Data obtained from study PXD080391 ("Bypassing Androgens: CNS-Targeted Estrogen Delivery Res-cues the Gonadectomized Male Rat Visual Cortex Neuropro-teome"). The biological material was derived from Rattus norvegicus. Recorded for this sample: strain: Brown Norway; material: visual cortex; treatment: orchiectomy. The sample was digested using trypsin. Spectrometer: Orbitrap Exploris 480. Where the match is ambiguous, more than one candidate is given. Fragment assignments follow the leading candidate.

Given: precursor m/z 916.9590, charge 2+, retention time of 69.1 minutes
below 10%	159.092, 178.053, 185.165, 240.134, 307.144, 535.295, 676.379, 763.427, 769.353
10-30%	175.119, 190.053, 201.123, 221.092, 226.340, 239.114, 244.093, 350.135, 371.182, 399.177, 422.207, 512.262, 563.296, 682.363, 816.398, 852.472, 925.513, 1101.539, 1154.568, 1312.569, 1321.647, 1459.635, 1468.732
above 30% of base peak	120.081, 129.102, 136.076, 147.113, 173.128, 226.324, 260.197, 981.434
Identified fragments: 147.113 -> y1 +K | 307.144 -> y2 +C(cam) | 769.353 -> y6 | 981.434 -> y8 +PD | 1321.647 -> y12 | 399.177 -> b4 | 512.262 -> b5 +I | 682.363 -> b7 +GI | 852.472 -> b9 +AV | 129.102 -> y1-H2O | 371.182 -> a4 | 120.081 -> imm(F) | 136.076 -> imm(Y)
Ranked matches: {"GFGHIGIAVPDVYEAC(cam)K": "90%"}
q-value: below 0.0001 | Protein: Lactoylglutathione lyase (Glo1, Q6P7Q4) | Species: Rattus norvegicus | Measured neutral mass: 1831.903 Da | Order taken from the database: G1-H4, G6-I7, A8-V9, P10-D11, V12-A15
Likely co-fragmented peptide: SIYGEKFEDENFILK [z=2] - 201.123 -> b2 | 260.197 -> y2 | 1154.568 -> y9 | 1312.569 -> b11 | 1459.635 -> b12 | 1468.732 -> y12